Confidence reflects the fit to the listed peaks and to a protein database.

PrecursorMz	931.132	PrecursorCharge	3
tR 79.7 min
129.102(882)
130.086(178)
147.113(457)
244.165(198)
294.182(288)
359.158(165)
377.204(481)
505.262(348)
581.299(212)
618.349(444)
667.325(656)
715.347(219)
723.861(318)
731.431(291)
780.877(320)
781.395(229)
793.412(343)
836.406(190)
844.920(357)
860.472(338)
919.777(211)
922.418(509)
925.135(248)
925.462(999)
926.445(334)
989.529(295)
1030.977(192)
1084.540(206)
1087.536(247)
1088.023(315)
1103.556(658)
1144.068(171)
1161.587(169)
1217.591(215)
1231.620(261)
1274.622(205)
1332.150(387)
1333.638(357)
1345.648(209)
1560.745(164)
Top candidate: KDDEVFRTAVGDLNQNEEILQTEK
Match probability: 99%
PTMs: none | Elemental formula: C118H191N33O45 | Monoisotopic mass: 2790.3672 Da | Matched intensity: 79% | Bond coverage: 15 of 23 | Protein's organism: Mus musculus | Neutral mass: 2790.374 Da | Order taken from the database: E4-V10, G11-D12, T22-E23
Peaks accounted for:
129.102	y1-H2O+
130.086	y1-NH3+
147.113	y1+
359.158	b3+
377.204	y3+
505.262	y4+
581.299	b10++
618.349	y5+
667.325	b12++
715.347	b13-NH3++
723.861	b13++
731.431	y6+
780.877	b14++
836.406	b15-NH3++
844.920	b15++
860.472	y7+
925.135	precursor-H2O+++
925.462	precursor-NH3+++
989.529	y8+
1030.977	b18++
1087.536	b19++
1103.556	y9+
1144.068	b20++
1161.587	b10+
1231.620	y10+
1274.622	y22++
1332.150	y23++
1333.638	b12+
1345.648	y11+
1560.745	b14+

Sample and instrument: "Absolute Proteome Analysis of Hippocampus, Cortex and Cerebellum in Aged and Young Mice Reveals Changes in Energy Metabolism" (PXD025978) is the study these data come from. In terms of species, the sample is from Mus musculus. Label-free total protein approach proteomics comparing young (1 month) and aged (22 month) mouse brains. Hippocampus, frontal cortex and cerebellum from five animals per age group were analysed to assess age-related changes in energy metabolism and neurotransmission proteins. Protease for the digest: trypsin. Setup: Q Exactive HF, HCD.